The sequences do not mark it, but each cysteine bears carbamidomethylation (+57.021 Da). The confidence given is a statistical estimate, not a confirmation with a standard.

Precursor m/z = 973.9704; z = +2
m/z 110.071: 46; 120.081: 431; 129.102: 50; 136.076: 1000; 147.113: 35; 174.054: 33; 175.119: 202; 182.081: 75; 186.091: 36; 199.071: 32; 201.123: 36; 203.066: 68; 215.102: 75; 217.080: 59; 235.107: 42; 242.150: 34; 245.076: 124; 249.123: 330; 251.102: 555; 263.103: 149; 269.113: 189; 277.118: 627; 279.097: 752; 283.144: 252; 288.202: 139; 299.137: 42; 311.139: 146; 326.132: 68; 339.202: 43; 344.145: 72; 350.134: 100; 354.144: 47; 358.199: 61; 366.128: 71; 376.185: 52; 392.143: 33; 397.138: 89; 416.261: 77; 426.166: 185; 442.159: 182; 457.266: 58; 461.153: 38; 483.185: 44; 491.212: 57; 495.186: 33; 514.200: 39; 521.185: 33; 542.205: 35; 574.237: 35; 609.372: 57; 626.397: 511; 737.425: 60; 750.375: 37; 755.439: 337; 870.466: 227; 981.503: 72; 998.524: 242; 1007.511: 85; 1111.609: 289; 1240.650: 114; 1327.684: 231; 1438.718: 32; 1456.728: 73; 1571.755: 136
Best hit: FEVDESELQDEPLQLR
Conf.: 0.99
Elemental formula: C84H131N21O32
Calculated monoisotopic mass: 1945.9269 Da
Matched intensity: 51%
Neutral mass: 1945.926 Da
Peak labels:
m/z 175.119: y1
m/z 288.202: y2
m/z 416.261: y3
m/z 626.397: y5
m/z 755.439: y6
m/z 870.466: y7
m/z 998.524: y8
m/z 1111.609: y9
m/z 1240.650: y10
m/z 1327.684: y11
m/z 1456.728: y12
m/z 1571.755: y13
m/z 277.118: b2
m/z 376.185: b3
m/z 491.212: b4
m/z 609.372: y5-NH3
m/z 737.425: y6-H2O
m/z 981.503: y8-NH3
m/z 1438.718: y12-H2O
m/z 249.123: a2
m/z 199.071: ES-H2O internal
m/z 215.102: VD internal
m/z 217.080: ES internal
m/z 242.150: LQ internal
m/z 245.076: DE internal
m/z 326.132: EVD-H2O internal
m/z 339.202: PLQ internal
m/z 344.145: EVD internal
m/z 461.153: DESE internal
m/z 120.081: immonium F

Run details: Species listed for the study: Spodoptera frugiperda and Trichoplusia ni. The sample: strain: Sf21; material: cells; extract: tryptic peptides, high pH reversed-phase prefractionated; method: MaxQuant Andromeda peak list, HCD FTMS. Protease used: trypsin. Fragment peaks have been charge-reduced to 1+ wherever their charge could be determined.